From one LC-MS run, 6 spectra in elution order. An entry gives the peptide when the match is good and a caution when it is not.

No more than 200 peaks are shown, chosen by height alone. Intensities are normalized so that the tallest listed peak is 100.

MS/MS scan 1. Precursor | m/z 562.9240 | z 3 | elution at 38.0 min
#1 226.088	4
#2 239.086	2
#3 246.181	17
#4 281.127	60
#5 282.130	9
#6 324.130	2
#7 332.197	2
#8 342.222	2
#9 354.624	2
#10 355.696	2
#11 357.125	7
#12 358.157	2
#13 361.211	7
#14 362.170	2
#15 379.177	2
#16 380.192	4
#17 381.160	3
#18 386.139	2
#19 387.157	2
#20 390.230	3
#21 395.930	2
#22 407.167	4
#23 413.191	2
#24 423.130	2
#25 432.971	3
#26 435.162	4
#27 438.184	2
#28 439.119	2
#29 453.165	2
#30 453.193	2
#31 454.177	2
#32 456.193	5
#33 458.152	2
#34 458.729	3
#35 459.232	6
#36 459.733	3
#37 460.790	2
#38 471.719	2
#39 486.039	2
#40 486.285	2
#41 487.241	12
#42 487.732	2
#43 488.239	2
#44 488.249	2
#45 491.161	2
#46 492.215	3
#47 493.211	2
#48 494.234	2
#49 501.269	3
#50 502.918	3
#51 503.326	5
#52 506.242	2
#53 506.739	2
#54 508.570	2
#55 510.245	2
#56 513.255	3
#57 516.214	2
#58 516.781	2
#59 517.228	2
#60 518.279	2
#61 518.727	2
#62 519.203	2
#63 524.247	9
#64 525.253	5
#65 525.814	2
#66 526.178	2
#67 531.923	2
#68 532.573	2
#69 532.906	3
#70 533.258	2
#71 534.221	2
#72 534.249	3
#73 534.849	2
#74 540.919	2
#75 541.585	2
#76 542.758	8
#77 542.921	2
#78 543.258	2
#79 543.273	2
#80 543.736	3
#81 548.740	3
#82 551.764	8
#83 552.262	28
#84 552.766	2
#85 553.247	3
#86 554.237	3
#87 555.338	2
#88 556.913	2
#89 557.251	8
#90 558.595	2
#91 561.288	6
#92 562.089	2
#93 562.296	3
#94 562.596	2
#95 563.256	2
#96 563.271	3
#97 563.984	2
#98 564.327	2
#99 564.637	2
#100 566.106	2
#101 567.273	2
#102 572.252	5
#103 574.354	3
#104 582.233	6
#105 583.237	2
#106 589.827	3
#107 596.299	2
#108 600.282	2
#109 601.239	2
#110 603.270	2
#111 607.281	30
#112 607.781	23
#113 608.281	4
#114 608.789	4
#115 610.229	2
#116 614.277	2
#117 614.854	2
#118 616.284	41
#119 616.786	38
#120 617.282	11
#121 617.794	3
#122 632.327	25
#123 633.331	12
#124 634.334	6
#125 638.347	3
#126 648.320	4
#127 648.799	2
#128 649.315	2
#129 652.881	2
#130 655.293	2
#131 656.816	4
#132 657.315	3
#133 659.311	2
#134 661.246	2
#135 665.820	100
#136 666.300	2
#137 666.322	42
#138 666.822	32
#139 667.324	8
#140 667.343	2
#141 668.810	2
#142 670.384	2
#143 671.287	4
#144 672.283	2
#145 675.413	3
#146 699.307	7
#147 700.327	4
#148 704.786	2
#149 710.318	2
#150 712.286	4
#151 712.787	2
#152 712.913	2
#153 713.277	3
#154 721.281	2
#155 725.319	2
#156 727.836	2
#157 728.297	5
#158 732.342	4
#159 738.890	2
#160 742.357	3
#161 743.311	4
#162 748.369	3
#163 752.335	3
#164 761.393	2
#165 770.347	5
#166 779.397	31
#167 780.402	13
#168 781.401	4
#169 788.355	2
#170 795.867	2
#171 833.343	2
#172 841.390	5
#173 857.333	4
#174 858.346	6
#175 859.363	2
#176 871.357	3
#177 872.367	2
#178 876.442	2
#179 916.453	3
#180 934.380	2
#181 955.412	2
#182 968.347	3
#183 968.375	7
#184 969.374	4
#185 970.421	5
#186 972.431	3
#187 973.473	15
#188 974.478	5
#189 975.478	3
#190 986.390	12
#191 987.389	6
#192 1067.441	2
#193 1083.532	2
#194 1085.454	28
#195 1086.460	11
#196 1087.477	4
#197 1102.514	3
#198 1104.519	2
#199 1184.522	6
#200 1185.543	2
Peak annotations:
246.181	y2
361.211	y3
561.288	y5
632.327	y6
779.397	y7
916.453	y8
458.729	y8 2+
973.473	y9
487.241	y9 2+
1102.514	y10
551.764	y10 2+
616.284	y11 2+
665.820	y12 2+
357.125	b4
456.193	b5
721.281	b14 2+
543.273	y5-H2O
761.393	y7-H2O
542.758	y10-H2O 2+
607.281	y11-H2O 2+
656.816	y12-H2O 2+
438.184	b5-H2O
519.203	b10-H2O 2+
712.286	b14-H2O 2+
556.913	parent-H2O 3+
557.251	parent-NH3 3+
324.130	internal EGH
413.191	internal GHFA
543.258	y10-H2O 2+ isotope
562.296	y5 isotope
607.781	y11-H2O 2+ isotope
608.281	y11-H2O 2+ 2nd isotope
616.786	y11 2+ isotope
617.282	y11 2+ 2nd isotope
633.331	y6 isotope
634.334	y6 2nd isotope
657.315	y12-H2O 2+ isotope
666.322	y12 2+ isotope
666.822	y12 2+ 2nd isotope
667.324	y12 2+ 3rd isotope
712.787	b14-H2O 2+ isotope
780.402	y7 isotope
781.401	y7 2nd isotope
974.478	y9 isotope
975.478	y9 2nd isotope
Possible identities:
1. GN[-17.0265]AMVEEGHFAAEDVK - moderate
Neutral mass: 1685.750 Da

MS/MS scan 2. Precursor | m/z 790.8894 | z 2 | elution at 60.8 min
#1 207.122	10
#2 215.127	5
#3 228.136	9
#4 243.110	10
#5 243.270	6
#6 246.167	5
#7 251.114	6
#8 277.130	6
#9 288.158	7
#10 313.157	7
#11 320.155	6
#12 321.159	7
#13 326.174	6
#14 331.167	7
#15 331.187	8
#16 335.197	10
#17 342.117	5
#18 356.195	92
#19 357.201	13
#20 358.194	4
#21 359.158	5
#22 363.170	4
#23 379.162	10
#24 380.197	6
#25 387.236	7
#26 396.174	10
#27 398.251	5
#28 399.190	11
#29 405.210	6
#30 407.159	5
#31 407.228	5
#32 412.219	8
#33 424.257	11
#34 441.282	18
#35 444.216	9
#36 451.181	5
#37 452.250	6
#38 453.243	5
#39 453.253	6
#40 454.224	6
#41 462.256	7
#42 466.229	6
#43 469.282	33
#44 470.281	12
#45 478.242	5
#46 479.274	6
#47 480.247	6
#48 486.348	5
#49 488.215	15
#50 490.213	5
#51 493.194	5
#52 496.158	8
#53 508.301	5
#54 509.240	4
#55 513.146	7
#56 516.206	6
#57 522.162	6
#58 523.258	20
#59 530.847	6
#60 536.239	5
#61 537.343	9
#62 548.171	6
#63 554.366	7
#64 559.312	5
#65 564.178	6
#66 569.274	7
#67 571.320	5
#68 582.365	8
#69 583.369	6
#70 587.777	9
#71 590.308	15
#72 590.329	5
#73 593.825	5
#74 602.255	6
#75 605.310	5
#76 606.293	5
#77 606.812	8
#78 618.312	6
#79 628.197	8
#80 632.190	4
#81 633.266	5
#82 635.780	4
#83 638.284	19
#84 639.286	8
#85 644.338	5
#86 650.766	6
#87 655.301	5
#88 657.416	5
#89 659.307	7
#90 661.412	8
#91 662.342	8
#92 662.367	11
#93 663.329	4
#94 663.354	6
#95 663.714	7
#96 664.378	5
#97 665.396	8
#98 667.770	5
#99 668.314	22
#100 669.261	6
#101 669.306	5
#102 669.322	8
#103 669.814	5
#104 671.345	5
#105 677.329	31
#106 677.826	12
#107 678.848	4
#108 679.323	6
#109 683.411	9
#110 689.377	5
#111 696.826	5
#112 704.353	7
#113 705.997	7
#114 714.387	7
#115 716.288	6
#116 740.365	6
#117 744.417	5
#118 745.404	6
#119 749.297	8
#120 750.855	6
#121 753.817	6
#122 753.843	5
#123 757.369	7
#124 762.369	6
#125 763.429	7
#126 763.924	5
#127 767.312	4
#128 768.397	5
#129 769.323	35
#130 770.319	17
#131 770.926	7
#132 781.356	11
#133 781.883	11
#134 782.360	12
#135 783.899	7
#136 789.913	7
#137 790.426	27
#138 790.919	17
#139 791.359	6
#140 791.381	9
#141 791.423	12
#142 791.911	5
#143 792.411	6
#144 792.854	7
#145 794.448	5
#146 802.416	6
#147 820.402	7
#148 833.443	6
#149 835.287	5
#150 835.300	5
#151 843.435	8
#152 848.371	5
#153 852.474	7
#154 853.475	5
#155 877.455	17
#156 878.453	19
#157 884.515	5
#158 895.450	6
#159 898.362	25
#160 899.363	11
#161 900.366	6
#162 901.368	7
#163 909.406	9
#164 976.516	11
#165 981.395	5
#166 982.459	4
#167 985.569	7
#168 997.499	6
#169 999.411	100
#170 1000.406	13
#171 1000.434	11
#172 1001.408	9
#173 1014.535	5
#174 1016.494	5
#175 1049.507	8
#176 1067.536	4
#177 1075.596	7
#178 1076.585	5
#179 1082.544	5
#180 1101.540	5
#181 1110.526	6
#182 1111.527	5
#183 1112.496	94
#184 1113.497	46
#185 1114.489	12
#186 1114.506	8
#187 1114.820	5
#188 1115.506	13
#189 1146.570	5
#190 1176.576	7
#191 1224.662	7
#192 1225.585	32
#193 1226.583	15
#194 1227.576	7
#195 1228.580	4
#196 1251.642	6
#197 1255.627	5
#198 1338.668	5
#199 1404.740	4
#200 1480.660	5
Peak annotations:
335.197	y3
466.229	y4
523.258	y5
638.284	y6
769.323	y7
898.362	y8
999.411	y9
1112.496	y10
1225.585	y11
677.329	y12 2+
228.136	b2
356.195	b3
469.282	b4
582.365	b5
683.411	b6
981.395	y9-H2O
668.314	y12-H2O 2+
452.250	b4-NH3
665.396	b6-H2O
794.448	b7-H2O
441.282	a4
554.366	a5
781.883	parent-H2O 2+
782.360	parent-NH3 2+
243.110	internal NQ
357.201	b3 isotope
470.281	b4 isotope
583.369	b5 isotope
639.286	y6 isotope
677.826	y12 2+ isotope
770.319	y7 isotope
899.363	y8 isotope
900.366	y8 2nd isotope
1000.406	y9 isotope
1001.408	y9 2nd isotope
1113.497	y10 isotope
1114.506	y10 2nd isotope
1226.583	y11 isotope
1227.576	y11 2nd isotope
1228.580	y11 3rd isotope
Possible identities:
1. INQILTEMDGMSTK - very strong
Protein match: Transitional endoplasmic reticulum ATPase (VCP, P55072) | Location: 601-614 | Neutral mass: 1579.764 Da | Specificity: one end was not made by the enzyme

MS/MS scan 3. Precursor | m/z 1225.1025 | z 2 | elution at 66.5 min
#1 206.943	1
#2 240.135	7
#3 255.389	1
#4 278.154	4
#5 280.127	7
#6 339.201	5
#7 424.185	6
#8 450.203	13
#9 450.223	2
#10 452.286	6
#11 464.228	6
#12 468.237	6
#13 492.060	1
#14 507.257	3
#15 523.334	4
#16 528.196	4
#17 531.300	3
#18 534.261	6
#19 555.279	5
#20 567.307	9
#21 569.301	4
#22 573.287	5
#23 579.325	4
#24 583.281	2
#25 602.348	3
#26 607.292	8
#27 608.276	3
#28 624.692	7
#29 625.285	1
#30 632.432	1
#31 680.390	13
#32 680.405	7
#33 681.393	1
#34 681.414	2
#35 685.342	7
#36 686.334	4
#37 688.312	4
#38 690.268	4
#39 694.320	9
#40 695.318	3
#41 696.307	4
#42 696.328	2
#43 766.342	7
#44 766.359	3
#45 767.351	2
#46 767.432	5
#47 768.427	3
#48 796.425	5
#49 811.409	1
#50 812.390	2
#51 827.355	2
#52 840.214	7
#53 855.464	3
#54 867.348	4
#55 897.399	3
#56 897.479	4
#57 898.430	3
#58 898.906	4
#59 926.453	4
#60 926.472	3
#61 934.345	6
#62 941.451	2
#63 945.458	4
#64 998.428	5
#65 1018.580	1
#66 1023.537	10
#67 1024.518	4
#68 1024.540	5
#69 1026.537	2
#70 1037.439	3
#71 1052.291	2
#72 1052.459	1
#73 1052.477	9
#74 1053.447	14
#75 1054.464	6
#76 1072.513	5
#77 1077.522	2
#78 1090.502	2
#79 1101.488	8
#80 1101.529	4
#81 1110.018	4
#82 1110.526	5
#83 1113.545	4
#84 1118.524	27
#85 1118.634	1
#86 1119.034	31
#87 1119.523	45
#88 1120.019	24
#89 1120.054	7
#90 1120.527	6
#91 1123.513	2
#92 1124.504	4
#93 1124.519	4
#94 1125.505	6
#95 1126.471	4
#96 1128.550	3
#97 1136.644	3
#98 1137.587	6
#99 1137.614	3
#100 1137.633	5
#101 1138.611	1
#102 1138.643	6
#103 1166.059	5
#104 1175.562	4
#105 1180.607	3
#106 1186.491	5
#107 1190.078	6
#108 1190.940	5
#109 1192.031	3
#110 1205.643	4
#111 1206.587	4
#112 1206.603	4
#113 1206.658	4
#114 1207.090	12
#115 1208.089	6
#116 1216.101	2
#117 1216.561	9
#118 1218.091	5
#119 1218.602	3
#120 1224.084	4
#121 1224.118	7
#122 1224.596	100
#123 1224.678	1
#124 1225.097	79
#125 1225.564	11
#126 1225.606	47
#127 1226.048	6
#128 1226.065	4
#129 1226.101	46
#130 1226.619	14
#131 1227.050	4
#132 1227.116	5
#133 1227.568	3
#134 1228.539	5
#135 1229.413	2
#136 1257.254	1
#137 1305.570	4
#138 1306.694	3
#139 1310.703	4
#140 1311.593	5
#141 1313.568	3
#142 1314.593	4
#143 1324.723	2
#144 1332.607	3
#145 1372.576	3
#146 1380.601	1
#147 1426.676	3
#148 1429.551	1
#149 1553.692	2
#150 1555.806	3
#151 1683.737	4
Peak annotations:
278.154	y2
607.292	y6
694.320	y7
1052.477	y11
1123.513	y12
1311.593	y14
941.451	y19 2+
1118.524	y23 2+
452.286	b5
567.307	b6
680.405	b7
767.432	b8
1024.518	b10
1137.614	b11
1110.018	y23-NH3 2+
1166.059	y24-H2O 2+
1206.658	b12-H2O
1216.101	parent-NH3 2+
1224.596	parent 2+
240.135	internal PAA
555.279	internal PAADLS
681.414	b7 isotope
695.318	y7 isotope
1110.526	y23-NH3 2+ isotope
1119.034	y23 2+ isotope
1124.519	y12 isotope
1138.611	b11 isotope
1225.097	parent 2+ isotope
1225.606	parent 2+ 2nd isotope
1226.101	parent 2+ 3rd isotope
Possible identities:
1. VIPAADLSEQISTAGTEASGTGNMK with an M+1 precursor - weak
2. VIPAADLSEQISTAGTEASGTGN[+0.9840]MK - very weak
The extra dalton could be deamidation or an isotope peak.
Neutral mass: 2448.190 Da (M+1 peak)

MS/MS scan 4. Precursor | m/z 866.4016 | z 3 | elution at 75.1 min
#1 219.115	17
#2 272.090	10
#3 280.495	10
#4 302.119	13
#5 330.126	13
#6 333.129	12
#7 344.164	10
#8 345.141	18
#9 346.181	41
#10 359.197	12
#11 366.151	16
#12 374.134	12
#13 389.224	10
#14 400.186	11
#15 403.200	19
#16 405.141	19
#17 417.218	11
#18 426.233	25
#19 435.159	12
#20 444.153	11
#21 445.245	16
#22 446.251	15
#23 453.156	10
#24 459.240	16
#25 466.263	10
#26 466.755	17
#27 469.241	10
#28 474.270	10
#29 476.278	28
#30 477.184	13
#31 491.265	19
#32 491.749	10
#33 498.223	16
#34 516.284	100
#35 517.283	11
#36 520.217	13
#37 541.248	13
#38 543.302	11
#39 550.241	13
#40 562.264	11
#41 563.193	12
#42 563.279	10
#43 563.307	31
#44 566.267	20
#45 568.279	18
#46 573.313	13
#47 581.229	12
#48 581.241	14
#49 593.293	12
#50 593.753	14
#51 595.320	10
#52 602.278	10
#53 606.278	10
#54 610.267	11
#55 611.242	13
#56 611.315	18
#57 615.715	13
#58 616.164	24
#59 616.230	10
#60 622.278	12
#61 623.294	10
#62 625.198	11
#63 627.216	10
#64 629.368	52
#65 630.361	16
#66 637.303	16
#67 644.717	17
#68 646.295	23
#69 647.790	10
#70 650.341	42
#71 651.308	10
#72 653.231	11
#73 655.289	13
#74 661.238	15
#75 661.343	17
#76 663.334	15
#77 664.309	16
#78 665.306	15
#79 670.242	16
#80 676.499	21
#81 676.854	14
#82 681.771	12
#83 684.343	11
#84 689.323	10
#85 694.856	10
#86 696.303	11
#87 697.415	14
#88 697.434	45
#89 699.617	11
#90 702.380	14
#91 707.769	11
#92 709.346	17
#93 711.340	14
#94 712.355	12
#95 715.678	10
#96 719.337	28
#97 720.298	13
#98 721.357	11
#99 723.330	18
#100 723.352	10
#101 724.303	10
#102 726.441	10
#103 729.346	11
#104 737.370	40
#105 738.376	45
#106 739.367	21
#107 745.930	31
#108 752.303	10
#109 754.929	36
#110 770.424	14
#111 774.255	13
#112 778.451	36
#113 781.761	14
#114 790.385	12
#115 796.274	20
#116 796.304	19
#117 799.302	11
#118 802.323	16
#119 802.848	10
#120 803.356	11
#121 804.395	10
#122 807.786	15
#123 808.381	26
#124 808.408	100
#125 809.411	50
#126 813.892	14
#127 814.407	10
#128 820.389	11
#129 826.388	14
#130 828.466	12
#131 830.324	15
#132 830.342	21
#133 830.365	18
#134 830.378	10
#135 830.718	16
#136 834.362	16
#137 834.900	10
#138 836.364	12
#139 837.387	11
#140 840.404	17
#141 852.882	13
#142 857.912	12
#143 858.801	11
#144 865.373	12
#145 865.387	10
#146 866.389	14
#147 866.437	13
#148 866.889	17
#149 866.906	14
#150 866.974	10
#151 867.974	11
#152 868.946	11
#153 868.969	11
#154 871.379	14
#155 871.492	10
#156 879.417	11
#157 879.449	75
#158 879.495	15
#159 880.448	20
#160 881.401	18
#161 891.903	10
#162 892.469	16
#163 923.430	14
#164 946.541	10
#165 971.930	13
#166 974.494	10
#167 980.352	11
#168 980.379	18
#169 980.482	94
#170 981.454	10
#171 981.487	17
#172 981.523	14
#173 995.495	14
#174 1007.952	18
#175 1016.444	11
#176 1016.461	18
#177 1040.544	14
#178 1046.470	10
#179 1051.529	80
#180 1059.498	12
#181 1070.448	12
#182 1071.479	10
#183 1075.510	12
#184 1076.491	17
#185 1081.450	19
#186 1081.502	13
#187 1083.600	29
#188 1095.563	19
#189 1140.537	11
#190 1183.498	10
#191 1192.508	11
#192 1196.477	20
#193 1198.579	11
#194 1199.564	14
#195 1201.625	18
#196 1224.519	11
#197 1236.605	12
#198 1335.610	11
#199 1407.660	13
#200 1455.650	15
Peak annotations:
476.278	y4
563.307	y5
650.341	y6
737.370	y7
808.408	y8
879.449	y9
738.376	y7 isotope
809.411	y8 isotope
880.448	y9 isotope
Possible identities:
1. LC[+71.0371]YVALDFEQEMAMAASSSSLEK with an M+3 precursor - weak
2. LC[+71.0371]YVALDFEQ[+0.9840]EMAMAASSSSLEK with an M+2 precursor - very weak
The extra dalton could be deamidation or an isotope peak.
Neutral mass: 2596.183 Da (M+3 peak)

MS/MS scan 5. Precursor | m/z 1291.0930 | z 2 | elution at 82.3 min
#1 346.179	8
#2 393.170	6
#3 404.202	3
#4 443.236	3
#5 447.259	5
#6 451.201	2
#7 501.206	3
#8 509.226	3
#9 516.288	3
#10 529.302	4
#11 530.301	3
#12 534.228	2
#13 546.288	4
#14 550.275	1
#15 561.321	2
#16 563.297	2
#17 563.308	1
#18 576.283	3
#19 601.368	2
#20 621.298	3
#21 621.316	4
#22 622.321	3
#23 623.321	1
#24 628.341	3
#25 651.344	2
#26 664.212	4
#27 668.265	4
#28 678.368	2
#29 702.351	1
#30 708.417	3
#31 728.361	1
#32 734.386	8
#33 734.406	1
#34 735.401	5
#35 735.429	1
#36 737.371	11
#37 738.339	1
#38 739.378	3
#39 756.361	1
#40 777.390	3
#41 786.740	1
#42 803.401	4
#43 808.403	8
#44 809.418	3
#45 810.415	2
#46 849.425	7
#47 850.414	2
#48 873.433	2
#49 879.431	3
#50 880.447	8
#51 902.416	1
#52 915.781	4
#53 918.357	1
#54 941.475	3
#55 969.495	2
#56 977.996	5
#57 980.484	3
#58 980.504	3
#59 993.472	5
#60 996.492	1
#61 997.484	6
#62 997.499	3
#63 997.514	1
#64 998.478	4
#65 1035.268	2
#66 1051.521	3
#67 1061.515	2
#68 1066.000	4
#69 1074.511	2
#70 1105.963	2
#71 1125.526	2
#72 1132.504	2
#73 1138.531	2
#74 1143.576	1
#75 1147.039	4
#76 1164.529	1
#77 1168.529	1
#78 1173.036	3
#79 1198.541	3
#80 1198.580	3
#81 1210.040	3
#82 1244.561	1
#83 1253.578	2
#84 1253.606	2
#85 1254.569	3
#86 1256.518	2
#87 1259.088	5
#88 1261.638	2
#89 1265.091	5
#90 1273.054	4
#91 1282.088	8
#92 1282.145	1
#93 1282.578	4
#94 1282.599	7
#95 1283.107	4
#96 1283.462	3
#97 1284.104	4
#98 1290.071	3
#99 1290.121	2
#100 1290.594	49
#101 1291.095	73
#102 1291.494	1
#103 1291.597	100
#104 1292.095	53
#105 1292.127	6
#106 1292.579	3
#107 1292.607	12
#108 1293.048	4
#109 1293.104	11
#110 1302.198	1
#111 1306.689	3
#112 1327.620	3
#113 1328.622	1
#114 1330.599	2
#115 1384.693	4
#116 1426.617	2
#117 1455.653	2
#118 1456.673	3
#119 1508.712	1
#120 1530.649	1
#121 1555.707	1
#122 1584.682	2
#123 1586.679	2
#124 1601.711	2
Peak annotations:
563.308	y5
737.371	y7
808.403	y8
879.431	y9
980.484	y10
1051.521	y11
1198.580	y12
1327.620	y13
1455.653	y14
1584.682	y15
1147.039	y21 2+
451.201	b3
550.275	b4
621.298	b5
734.386	b6
849.425	b7
996.492	b8
1125.526	b9
1253.578	b10
1138.531	y21-NH3 2+
1282.088	parent-NH3 2+
1290.594	parent 2+
447.259	internal YVAL
997.499	b8 isotope
1282.599	parent-NH3 2+ isotope
1283.107	parent-NH3 2+ 2nd isotope
1291.095	parent 2+ isotope
1291.597	parent 2+ 2nd isotope
1292.095	parent 2+ 3rd isotope
1328.622	y13 isotope
Possible identities:
1. LC[+71.0371]YVALDFEQEM[+15.9949]ATAASSSSLEK with an M+1 precursor - weak
2. LC[+71.0371]YVALDFEQ[+0.9840]EM[+15.9949]ATAASSSSLEK - very weak
The extra dalton could be deamidation or an isotope peak.
Neutral mass: 2580.171 Da (M+1 peak)

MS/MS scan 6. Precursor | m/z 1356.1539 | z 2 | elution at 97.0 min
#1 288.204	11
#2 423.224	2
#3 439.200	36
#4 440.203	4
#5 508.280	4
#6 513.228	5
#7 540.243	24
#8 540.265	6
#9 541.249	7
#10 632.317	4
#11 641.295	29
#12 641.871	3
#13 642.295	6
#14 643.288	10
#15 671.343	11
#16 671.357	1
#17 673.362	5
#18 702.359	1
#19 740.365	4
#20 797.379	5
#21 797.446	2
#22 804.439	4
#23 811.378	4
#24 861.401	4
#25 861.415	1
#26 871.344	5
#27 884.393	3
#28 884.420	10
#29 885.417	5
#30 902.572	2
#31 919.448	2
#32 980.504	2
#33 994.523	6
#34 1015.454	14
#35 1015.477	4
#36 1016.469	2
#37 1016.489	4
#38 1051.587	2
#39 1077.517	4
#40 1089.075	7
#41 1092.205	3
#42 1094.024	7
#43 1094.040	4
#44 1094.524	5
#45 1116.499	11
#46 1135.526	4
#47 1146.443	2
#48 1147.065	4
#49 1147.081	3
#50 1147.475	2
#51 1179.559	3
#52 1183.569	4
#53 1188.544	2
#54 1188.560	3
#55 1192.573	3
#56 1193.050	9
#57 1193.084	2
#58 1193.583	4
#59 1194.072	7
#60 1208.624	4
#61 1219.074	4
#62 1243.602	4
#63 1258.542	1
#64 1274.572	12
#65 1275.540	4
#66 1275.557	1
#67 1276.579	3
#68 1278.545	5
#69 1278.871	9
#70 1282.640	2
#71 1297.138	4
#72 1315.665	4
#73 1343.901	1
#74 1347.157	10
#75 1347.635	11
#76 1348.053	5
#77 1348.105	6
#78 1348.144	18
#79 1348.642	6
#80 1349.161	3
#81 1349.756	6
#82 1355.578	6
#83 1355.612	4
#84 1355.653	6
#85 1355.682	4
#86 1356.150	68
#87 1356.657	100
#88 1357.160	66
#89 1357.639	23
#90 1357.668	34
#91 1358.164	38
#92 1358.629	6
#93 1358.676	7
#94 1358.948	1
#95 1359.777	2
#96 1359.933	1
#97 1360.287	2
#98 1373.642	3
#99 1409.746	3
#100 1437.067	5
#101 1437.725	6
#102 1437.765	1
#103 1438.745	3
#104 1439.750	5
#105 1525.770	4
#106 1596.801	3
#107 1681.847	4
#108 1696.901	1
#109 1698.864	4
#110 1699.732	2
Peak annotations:
288.204	y2
439.200	y3
540.243	y4
641.295	y5
740.365	y6
797.379	y7
884.420	y8
1015.454	y9
1116.499	y10
1274.572	y12
1373.642	y13
1192.573	y22 2+
861.401	b8
1437.725	b13
1135.526	y21-NH3 2+
1183.569	y22-H2O 2+
508.280	b5-H2O
671.343	b6-H2O
1077.517	b21-H2O 2+
1409.746	a13
1347.157	parent-H2O 2+
1347.635	parent-NH3 2+
1356.150	parent 2+
440.203	y3 isotope
541.249	y4 isotope
642.295	y5 isotope
885.417	y8 isotope
1193.084	y22 2+ isotope
1193.583	y22 2+ 2nd isotope
1348.144	parent-NH3 2+ isotope
1348.642	parent-NH3 2+ 2nd isotope
1356.657	parent 2+ isotope
1357.160	parent 2+ 2nd isotope
1357.668	parent 2+ 3rd isotope
Possible identities:
1. LP[+15.9949]TPTYGDLNHLVSATMSGVTTC[+47.9847]LR - very weak
Neutral mass: 2710.293 Da

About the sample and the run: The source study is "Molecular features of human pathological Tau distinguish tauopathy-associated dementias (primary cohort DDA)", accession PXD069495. Species of origin: Homo sapiens. Cortex homogenised, sarkosyl-insoluble fraction isolated by ultracentrifugation, FASP trypsin digestion with acrylamide alkylation, C18 desalting; nanoElute C18 90 min gradient on timsTOF Pro in DDA-PASEF mode. Sample conditions: material: cerebral cortex; clinical group: Alzheimer disease; extract: sarkosyl-insoluble fraction. Proteolytic enzyme: trypsin. Spectra from timsTOF Pro.